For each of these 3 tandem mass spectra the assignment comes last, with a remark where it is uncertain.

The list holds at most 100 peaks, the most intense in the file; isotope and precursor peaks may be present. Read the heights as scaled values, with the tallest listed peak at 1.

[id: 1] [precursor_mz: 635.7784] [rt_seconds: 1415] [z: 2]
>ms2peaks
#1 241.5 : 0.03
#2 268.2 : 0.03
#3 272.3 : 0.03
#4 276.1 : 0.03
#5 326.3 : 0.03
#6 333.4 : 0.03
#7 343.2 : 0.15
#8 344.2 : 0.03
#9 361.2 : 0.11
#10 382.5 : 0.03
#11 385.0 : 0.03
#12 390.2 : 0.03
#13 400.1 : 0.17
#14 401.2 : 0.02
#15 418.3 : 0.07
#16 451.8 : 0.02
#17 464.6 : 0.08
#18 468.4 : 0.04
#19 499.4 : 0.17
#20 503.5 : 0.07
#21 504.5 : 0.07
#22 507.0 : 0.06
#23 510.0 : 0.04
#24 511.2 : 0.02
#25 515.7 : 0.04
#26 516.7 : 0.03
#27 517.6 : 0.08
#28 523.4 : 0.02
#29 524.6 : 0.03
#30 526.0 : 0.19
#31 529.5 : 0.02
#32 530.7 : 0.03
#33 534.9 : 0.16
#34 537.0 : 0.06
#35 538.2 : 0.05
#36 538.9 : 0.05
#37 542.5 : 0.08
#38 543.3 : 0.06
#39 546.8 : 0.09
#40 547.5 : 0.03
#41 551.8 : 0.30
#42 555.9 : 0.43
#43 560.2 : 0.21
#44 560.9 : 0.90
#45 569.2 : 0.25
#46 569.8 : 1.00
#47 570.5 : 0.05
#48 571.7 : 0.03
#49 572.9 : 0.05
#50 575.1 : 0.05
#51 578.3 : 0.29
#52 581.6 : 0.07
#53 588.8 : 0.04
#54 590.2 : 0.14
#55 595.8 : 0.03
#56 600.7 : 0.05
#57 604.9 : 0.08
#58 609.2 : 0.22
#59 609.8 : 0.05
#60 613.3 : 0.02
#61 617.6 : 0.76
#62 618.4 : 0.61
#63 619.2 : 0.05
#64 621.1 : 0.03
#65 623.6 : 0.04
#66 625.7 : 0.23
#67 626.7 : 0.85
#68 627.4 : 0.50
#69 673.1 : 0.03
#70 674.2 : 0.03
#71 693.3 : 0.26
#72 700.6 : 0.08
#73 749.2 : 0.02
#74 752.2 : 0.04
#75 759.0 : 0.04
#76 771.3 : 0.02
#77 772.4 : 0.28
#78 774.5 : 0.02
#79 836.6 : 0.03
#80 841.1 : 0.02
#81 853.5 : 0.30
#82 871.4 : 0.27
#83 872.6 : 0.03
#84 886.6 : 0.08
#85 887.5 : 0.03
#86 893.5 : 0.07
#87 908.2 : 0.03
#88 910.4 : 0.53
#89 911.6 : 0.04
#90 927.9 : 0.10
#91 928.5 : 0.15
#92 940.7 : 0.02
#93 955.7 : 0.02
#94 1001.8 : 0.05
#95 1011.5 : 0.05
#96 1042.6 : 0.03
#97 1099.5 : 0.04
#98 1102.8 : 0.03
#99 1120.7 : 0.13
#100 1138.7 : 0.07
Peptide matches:
#1 N(-17.03)SGTGC(+57.02)GHRWR	0.25
Measured neutral mass: 1269.542 Da
Interpreted peaks:
ion	m/z
b4+	343.2
y2+	361.2
b5+	400.1
b5+ M+1	401.2
y3-H2O+	499.4
y9-H2O++	534.9
b6+	560.2
y10-H2O++	578.3
prec-H2O++	626.7
y6+	871.4
y6+ M+1	872.6
b9+	910.4
b9+ M+1	911.6
y7+	928.5
y8-H2O+	1011.5

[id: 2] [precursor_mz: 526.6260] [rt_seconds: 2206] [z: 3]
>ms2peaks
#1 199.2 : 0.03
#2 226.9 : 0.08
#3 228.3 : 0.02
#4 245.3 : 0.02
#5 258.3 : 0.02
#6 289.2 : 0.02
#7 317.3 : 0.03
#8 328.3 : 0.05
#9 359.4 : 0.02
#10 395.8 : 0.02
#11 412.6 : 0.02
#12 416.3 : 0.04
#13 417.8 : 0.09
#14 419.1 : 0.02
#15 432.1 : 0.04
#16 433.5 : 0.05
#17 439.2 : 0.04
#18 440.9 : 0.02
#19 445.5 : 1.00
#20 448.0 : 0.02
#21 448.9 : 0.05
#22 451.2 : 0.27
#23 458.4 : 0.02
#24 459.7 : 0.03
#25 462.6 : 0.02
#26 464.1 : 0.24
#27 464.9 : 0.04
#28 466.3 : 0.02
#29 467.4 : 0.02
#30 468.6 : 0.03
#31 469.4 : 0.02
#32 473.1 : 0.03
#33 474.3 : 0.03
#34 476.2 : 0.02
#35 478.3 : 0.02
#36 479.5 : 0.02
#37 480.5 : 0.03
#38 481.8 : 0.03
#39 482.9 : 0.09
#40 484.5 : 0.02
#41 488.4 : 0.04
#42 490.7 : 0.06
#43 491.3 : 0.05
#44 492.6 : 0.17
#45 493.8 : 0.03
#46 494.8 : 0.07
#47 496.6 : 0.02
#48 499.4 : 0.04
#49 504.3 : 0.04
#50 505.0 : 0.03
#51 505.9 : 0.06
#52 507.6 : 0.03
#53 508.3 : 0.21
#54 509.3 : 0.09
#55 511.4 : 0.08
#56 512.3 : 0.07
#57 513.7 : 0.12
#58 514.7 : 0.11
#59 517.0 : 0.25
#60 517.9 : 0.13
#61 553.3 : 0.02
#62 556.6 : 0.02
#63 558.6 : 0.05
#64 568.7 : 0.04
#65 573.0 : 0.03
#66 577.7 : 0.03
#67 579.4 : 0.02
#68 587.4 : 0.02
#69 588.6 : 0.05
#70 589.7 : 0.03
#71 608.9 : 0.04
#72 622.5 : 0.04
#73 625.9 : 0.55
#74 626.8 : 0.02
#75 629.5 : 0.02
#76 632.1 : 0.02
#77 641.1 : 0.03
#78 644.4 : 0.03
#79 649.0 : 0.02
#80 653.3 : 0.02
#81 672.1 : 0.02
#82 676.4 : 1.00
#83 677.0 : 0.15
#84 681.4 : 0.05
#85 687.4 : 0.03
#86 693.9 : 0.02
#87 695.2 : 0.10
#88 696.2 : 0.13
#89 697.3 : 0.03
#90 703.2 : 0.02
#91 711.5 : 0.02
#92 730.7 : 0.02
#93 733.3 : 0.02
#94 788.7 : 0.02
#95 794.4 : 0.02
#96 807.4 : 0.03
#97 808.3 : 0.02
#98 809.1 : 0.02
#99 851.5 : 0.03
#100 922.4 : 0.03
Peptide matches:
#1 LLTPQESIE(+14.02)HVAAR	0.80
#2 LLTPQE(+14.02)SIEHVAAR	0.05
Measured neutral mass: 1576.856 Da
Interpreted peaks for the first candidate:
ion	m/z
b2+	226.9
y11+++	417.8
y12-H2O+++ or y12-NH3+++	445.5
y12+++	451.2
y9++ or b9++	513.7
y11++	625.9
y12++	676.4
y6+	696.2
y6+ M+1	697.3

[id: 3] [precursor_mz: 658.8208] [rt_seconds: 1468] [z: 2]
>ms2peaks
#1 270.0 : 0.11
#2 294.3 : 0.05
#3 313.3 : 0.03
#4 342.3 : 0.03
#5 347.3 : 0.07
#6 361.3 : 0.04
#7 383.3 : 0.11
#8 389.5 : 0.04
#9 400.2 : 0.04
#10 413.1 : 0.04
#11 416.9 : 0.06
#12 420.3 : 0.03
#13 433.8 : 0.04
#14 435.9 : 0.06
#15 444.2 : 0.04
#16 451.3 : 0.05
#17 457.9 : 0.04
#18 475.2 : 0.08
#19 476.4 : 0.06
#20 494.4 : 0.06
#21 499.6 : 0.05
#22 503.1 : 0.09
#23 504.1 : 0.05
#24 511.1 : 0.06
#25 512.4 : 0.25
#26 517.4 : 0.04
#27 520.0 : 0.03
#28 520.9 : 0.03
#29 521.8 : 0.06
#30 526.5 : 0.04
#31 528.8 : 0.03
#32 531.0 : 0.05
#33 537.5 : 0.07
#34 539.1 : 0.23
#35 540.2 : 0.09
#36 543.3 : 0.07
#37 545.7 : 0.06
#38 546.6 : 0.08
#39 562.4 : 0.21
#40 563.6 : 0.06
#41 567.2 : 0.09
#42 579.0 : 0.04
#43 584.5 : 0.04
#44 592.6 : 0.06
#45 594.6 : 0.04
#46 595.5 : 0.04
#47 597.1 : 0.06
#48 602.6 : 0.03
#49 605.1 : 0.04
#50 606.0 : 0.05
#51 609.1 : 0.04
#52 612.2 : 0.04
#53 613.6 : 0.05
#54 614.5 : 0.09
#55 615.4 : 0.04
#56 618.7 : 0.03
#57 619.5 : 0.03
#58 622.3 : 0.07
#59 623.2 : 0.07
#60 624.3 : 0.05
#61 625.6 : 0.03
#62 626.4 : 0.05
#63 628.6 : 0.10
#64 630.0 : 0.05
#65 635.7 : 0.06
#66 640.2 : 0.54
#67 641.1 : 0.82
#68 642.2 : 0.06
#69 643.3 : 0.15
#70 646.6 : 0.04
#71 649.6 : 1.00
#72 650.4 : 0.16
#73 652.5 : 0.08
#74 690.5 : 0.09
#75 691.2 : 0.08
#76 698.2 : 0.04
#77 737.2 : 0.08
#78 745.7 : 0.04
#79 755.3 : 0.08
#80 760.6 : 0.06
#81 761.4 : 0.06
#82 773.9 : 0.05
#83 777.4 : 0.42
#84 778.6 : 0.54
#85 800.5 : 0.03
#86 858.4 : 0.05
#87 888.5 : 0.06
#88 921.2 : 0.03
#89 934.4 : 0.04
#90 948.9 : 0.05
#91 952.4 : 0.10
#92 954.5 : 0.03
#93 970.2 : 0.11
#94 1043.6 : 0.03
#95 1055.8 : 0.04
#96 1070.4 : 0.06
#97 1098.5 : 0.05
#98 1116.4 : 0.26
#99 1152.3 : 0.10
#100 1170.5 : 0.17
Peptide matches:
#1 AEDLQ(-17.03)SQSQSLK	0.70
Measured neutral mass: 1315.627 Da
Interpreted peaks:
ion	m/z
y3+	347.3
y4+	475.2
a5+	512.4
y5+	562.4
y5+ M+1	563.6
y11-H2O++	614.5
prec-H2O++	649.6
y6+	690.5
b7-H2O+	737.2
b7+	755.3
y7+	777.4
y8+	888.5
b9-H2O+	952.4
b9+	970.2
y10-H2O+	1098.5
y10+	1116.4
b11-H2O+	1152.3
b11+	1170.5

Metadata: Derived from Verticillium longisporum. Sample conditions: strain: Vl43; material: culture supernatant (exoproteome); medium: simulated xylem medium; time: 4 days in test medium after 4 days pre-culture. Enzymatic digestion was performed using trypsin. Spectra were recorded on LTQ Orbitrap Velos using CID fragmentation. Fragments were measured at unit resolution, so match them within 0.5 m/z.